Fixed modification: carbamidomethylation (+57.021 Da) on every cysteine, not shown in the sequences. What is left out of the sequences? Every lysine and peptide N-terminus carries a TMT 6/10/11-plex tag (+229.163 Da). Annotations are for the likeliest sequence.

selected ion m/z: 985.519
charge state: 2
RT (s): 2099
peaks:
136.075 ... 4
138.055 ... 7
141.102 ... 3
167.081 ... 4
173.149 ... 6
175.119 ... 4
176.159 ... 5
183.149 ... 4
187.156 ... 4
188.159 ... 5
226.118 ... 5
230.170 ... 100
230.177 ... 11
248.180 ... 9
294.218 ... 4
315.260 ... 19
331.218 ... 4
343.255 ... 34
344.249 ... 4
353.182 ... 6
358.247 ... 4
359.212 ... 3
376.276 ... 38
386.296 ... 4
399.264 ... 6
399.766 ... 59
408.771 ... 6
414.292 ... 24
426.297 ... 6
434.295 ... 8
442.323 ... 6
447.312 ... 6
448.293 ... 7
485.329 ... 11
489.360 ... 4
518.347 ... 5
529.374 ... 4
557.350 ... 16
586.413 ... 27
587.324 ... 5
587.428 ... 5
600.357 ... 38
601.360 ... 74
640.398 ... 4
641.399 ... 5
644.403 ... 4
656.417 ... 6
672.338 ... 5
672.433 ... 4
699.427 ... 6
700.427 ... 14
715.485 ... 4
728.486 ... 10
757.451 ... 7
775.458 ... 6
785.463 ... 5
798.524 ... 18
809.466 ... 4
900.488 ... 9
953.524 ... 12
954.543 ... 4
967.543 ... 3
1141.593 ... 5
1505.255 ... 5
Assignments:
136.075: Y immonium
230.170: cleaved tag
315.260: a1
343.255: b1
376.276: y1
442.323: b2
447.312: y2
518.347: y3
557.350: b3
656.417: b4
785.463: b5
809.466: y5
900.488: b6
953.524: p-CH4SO^2
Ranked matches:
1) LVDVEDM[Oxidation]NYQAAK: very high
PTMs: oxidation on M7
Calculated mass: 1969.0232 Da
Share of listed intensity explained: 35%
Protein match: Long-chain-fatty-acid--CoA ligase 1 (Acsl1, P18163)
Residues: 492-504
Organism: Rattus norvegicus
Measured neutral mass: 1969.023 Da

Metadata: Organism: Rattus norvegicus. Conditions of this sample: material: whole brain. Enzyme used for proteolysis: trypsin. Run on Orbitrap Fusion, fragmented with HCD.